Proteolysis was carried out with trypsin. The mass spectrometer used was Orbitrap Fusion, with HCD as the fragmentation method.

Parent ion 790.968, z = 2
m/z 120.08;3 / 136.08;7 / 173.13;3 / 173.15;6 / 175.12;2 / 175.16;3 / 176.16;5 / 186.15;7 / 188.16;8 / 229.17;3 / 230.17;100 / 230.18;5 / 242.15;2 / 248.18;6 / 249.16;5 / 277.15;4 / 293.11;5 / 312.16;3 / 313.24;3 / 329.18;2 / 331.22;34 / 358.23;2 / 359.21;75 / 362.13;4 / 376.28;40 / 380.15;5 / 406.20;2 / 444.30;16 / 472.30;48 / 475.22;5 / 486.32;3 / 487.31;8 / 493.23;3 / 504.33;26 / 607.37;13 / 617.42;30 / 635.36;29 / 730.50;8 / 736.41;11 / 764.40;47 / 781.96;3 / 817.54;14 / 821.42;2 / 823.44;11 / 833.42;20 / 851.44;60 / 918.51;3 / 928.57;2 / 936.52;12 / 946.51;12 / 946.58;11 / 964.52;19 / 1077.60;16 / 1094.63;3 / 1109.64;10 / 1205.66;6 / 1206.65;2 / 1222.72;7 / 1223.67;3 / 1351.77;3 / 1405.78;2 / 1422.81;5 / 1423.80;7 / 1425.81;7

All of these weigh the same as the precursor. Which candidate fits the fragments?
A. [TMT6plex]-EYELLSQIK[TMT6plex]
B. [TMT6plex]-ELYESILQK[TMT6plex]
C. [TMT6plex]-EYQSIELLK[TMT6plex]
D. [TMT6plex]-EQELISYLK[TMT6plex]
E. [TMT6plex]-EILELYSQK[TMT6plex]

B

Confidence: confident
Peak labels: 230.17: cleaved tag, 359.21: b1, 851.44: b5, 472.30: b2, 764.40: b4, 376.28: y1, 331.22: a1, 617.42: y3, 635.36: b3, 504.33: y2, 833.42: b5-H2O, 964.52: b6, 444.30: a2, 1077.60: b7, 817.54: y5, 607.37: a3, 946.51: b6-H2O, 936.52: a6, 823.44: a5, 946.58: y6, 736.41: a4, 1109.64: y7, 730.50: y4, 487.31: y2-NH3, 1222.72: y8, 136.08: imm. Y, 1205.66: b8, 380.15: int. YES, 249.16: int. LY-CO, 293.11: int. YE, 277.15: int. LY, 362.13: int. YES-H2O, 781.96: prec-H2O 2+, 486.32: y2-H2O, 493.23: int. LYES, 406.20: int. LYE, 928.57: y6-H2O, 242.15: int. LQ